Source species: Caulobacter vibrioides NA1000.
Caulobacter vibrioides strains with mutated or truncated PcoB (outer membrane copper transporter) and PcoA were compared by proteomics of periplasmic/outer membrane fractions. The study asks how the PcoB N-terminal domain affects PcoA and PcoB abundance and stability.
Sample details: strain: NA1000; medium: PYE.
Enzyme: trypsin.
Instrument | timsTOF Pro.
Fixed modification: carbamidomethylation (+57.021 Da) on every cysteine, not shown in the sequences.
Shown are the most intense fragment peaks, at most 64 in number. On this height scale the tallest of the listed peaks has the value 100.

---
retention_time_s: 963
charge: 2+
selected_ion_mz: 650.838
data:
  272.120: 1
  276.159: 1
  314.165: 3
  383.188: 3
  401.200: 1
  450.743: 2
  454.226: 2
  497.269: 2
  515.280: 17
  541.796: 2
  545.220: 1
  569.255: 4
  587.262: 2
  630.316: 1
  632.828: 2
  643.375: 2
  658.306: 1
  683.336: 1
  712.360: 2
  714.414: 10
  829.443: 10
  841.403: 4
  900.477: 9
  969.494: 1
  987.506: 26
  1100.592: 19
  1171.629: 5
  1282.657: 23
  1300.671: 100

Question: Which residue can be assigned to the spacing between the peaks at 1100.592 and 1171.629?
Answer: Gap of 71.037 observed, consistent with residue mass 71.037 for alanine (A).

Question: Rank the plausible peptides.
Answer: EALSADAKPAAEK
Est. probability: 99%
Other candidates: none

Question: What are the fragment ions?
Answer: y2 at 276.159, b3 at 314.165, b4-H2O at 383.188, b4 at 401.200, y9²⁺ at 450.743, b5-H2O at 454.226, y5-H2O at 497.269, y5 at 515.280, y11-H2O²⁺ at 541.796, b6-H2O at 569.255, b6 at 587.262, y6 at 643.375, b7 at 658.306, y7 at 714.414, y8 at 829.443, y9 at 900.477, y10-H2O at 969.494, y10 at 987.506, y11 at 1100.592, y12 at 1171.629, parent at 1300.671

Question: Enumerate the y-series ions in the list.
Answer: y2, y5, y6, y7, y8, y9, y10, y11 and y12.

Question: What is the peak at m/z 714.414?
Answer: What appears at m/z 714.414 is y7, namely the last 7 residues (AKPAAEK), charge 1+.

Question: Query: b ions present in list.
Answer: b3, b4, b6 and b7.